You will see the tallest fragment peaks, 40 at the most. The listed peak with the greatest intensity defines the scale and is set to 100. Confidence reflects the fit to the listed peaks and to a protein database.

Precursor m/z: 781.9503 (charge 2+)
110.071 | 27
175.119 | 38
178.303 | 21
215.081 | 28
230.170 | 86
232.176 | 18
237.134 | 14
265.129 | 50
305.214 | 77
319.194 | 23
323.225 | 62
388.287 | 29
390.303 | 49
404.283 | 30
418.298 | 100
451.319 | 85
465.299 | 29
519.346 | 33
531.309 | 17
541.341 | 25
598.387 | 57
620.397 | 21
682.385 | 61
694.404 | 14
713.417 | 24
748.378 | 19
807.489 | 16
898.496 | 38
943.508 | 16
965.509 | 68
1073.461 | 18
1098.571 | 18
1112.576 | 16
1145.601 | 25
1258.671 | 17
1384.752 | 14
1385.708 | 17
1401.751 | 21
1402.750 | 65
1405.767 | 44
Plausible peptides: {"[TMTpro]-ITTTEDFK[TMTpro]": "99%"}
Modified residues: a TMTpro tag on the N-terminus and a TMTpro tag on K8
Precursor error: +0.8 ppm
Matched intensity: 40%
Cleavages seen: 6 of 7
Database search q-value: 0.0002
Residues the ladder does not order: T4-E5
Fragment matches: 451.319 y1; 598.387 y2; 713.417 y3; 943.508 y5; 1145.601 y7; 418.298 b1; 519.346 b2; 620.397 b3; 965.509 b6; 1112.576 b7; 390.303 a1; 305.214 tag ion

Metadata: The biological source of the sample is Mus musculus. Experimental condition: strain: C57BL/6J; genotype: wild type; mixed in run: ages 6, 15, 24 and 30 months. The digesting enzyme was trypsin. Source instrument: Orbitrap Fusion Lumos.